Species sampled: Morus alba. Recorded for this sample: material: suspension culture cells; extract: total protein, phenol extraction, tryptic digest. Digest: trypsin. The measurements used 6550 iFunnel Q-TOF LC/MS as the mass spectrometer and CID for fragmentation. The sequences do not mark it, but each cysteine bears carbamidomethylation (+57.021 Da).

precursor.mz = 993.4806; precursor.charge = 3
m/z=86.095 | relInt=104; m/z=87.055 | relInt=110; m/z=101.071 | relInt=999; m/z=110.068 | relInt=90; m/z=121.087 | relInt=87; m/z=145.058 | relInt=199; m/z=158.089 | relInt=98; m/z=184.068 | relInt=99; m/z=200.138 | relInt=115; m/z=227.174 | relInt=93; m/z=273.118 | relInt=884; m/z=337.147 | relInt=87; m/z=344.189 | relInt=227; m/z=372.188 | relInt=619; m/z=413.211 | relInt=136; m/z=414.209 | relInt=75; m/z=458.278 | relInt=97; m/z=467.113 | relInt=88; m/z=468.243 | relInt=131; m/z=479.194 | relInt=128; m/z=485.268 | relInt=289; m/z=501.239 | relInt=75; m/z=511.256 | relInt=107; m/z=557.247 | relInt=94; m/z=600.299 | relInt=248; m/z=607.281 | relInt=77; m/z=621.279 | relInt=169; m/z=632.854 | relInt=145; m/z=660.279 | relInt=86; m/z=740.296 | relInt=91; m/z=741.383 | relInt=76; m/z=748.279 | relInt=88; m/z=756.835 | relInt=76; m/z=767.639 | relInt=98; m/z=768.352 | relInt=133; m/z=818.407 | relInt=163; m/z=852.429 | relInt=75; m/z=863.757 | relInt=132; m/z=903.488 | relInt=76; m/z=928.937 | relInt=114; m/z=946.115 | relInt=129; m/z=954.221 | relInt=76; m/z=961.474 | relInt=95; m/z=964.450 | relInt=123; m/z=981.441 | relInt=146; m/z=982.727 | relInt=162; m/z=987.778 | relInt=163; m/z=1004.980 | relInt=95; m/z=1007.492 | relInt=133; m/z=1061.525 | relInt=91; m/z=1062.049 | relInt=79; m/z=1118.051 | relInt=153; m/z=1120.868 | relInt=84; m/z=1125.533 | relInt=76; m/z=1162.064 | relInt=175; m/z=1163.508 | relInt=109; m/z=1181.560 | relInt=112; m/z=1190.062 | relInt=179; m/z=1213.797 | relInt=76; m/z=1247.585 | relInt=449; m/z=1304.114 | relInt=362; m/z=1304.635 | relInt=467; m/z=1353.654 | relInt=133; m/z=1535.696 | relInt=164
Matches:
1) SGQVLDGSNIMELVGNEEVFSNFVEHK | 0.90
PTMs: none; Chemical formula: C129H200N34O45S; Calculated mass: 2977.4128 Da; Share of listed intensity explained: 52%; Bonds covered: 8 of 26; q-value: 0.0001; Protein match: EF-hand domain-containing protein (L484_003233, W9QG68); Position in protein: 23-49
Ions assigned:
* 413.211 = y3
* 1007.492 = y8
* 1535.696 = y13
* 768.352 = y13++
* 1118.051 = y19++
* 1190.062 = y21++
* 1247.585 = y22++
* 1304.114 = y23++
* 1353.654 = y24++
* 273.118 = b3
* 372.188 = b4
* 485.268 = b5
* 600.299 = b6
* 1181.560 = y21-NH3++
* 468.243 = b5-NH3
* 344.189 = a4
* 86.095 = Imm-L/I
* 87.055 = Imm-N
* 101.071 = Imm-Q